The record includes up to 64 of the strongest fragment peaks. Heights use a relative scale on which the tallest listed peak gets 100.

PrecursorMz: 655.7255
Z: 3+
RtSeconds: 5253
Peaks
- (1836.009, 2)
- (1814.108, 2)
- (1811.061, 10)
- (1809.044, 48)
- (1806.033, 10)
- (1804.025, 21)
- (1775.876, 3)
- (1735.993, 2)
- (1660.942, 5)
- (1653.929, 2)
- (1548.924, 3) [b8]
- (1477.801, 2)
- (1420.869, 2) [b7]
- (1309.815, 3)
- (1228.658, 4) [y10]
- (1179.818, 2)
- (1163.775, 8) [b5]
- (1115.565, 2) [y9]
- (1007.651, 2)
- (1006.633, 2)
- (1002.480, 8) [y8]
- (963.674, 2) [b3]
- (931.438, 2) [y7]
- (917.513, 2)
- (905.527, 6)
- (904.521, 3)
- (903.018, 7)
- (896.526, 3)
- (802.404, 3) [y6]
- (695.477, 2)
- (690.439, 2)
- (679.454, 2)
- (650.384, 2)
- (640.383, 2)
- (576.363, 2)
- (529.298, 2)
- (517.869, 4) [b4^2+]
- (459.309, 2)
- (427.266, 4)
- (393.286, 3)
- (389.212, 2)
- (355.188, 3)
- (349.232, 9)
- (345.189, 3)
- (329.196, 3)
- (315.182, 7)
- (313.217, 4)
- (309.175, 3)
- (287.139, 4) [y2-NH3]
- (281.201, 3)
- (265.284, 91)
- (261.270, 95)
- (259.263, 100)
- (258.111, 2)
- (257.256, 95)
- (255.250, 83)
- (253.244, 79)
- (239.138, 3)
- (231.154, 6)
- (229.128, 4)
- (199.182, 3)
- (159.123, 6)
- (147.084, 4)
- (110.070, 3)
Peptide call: [+304.2071]-K[+304.2071]LLAEQEQLER
Estimated probability: 0.90
Matched intensity: 5%; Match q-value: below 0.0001; Protein: Switch-associated protein 70 (Swap70, G3I801); Protein's organism: Cricetulus griseus; Measured neutral mass: 1964.155 Da

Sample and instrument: Sample: Cricetulus griseus. The sample: run type: fraction series; strain: CHO-K1 GS; material: cells; extract: tryptic peptides, high pH reversed-phase fraction; fraction: fraction 3. The protease here was trypsin. The peptides were measured on timsTOF Pro.